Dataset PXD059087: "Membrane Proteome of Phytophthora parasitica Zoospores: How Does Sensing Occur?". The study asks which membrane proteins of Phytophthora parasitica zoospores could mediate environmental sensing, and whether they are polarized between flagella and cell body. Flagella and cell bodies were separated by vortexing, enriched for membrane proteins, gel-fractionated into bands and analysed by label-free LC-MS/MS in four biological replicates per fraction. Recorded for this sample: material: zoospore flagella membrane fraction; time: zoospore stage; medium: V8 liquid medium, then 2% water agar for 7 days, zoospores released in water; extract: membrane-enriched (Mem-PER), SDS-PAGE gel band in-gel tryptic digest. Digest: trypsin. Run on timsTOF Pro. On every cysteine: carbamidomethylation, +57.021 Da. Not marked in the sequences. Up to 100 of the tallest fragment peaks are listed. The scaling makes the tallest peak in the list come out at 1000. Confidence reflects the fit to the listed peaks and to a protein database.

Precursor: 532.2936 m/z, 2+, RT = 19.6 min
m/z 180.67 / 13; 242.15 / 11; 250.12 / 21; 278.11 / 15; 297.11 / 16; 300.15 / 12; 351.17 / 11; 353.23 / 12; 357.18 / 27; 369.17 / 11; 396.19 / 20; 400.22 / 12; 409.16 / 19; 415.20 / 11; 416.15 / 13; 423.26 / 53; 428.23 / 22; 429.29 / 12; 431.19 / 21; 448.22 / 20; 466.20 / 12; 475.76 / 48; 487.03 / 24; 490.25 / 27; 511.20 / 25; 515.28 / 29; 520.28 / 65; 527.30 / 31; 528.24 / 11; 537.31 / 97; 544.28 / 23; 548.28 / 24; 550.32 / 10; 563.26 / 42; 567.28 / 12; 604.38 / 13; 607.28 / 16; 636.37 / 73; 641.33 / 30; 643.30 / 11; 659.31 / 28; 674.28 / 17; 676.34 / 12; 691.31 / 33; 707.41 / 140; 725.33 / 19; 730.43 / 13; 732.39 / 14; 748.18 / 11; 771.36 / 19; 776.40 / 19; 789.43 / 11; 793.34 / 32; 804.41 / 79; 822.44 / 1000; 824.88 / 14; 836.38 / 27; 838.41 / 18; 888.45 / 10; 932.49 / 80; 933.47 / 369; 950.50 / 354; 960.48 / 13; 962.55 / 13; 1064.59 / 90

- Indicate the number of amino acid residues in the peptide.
  The peptide has 9 residues.

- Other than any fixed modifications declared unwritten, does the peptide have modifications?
  Modifications to report: none.

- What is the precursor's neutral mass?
  Evaluating 2 × (m/z − 1.00728) gives 1062.573 Da.

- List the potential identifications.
  1) IQDAVNYLK, almost certain

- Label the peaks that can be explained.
  242.15 -> b2, 357.18 -> b3, 423.26 -> y3, 448.22 -> int. AVNY, 475.76 -> y8(2+), 520.28 -> y4-NH3, 537.31 -> y4, 636.37 -> y5, 641.33 -> b6, 707.41 -> y6, 804.41 -> y7-H2O, 822.44 -> y7, 932.49 -> y8-H2O, 933.47 -> y8-NH3, 950.50 -> y8

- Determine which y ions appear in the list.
  y3, y4, y5, y6, y7 and y8.